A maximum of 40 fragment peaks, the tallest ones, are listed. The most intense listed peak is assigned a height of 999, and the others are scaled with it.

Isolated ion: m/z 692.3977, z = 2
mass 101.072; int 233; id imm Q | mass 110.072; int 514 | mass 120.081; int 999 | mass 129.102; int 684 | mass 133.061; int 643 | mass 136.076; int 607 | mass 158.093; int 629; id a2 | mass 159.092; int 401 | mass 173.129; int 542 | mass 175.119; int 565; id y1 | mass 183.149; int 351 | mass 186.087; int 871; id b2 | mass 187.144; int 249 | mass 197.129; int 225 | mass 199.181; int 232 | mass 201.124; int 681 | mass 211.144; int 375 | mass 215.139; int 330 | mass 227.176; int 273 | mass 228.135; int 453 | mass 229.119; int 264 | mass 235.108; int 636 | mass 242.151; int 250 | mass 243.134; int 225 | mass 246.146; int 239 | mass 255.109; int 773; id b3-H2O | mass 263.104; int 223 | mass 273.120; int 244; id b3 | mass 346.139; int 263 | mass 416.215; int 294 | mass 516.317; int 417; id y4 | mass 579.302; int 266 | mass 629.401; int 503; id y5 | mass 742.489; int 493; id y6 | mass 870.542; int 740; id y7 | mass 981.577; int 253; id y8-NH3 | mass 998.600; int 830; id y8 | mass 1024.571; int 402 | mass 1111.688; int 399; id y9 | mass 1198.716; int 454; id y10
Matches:
- NASLQQLIEVLR (90%)
Modifications: none
Bonds covered: 8 of 11
Protein match: Acetyl-CoA carboxylase (ACC1, Q00955)
Position in protein: 823-834
Order not fixed by the main ion series: N1-A2, E9-L11

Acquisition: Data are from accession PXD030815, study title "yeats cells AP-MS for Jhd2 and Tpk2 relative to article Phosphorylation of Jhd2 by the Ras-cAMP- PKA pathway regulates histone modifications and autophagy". Organism of origin: Saccharomyces cerevisiae. The study asks how glucose availability, via the Ras-cAMP-PKA pathway, regulates histone H3K4 trimethylation through phosphorylation of the demethylase Jhd2 by the PKA subunit Tpk2. Affinity purification-mass spectrometry of tagged Jhd2 and Tpk2 from yeast was used to find interacting proteins and to map Jhd2 phosphorylation sites (S321, S340). Experimental condition: material: affinity-purified protein complexes from cell lysate; medium: YPD rich medium; time: grown to OD600 1.0; extract: anti-FLAG or IgG bead affinity purification, on-bead trypsin digest. The protease used was trypsin. Precursors were fragmented using HCD; instrument: Q Exactive HF.